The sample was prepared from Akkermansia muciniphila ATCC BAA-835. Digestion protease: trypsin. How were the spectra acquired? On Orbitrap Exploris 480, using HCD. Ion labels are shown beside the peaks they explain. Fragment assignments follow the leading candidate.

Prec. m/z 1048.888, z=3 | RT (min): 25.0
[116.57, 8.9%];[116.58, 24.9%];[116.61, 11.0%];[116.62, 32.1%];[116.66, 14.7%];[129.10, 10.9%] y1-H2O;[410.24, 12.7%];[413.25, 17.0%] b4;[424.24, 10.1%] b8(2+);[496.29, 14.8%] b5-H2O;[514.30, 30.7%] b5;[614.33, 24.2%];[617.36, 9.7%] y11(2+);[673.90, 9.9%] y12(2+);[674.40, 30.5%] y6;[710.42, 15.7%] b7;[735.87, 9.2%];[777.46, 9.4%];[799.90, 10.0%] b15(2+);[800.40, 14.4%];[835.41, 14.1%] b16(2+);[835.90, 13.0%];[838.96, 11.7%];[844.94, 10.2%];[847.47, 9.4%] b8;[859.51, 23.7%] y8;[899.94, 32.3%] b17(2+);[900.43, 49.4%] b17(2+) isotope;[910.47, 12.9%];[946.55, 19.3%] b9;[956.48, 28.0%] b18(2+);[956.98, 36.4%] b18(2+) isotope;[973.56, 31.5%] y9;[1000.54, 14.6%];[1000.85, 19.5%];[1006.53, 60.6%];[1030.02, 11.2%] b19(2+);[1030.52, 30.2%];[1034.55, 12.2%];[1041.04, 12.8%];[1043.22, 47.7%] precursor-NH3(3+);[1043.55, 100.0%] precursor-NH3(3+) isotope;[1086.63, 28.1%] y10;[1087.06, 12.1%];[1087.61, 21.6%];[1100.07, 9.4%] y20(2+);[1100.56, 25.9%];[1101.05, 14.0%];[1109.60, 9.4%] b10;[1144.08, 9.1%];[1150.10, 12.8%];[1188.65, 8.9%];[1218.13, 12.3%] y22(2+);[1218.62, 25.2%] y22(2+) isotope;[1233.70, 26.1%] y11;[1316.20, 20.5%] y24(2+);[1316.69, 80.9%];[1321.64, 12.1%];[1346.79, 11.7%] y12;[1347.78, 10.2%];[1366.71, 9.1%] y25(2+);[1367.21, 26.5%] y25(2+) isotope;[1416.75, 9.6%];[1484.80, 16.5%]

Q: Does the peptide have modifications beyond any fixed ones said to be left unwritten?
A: None.

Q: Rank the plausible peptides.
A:
1. KGQVTPVHVYTSGDEAELFLNGKSQGVRK 0.99

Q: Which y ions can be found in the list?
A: y6, y8, y9, y10, y11, y12, y20, y22, y24 and y25.

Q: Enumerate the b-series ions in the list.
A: b4, b5, b7, b8, b9, b10, b15, b16, b17, b18 and b19.

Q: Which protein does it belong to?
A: Glycoside hydrolase family 2 sugar binding (Amuc_0290, B2UMS6), residues 797 to 825.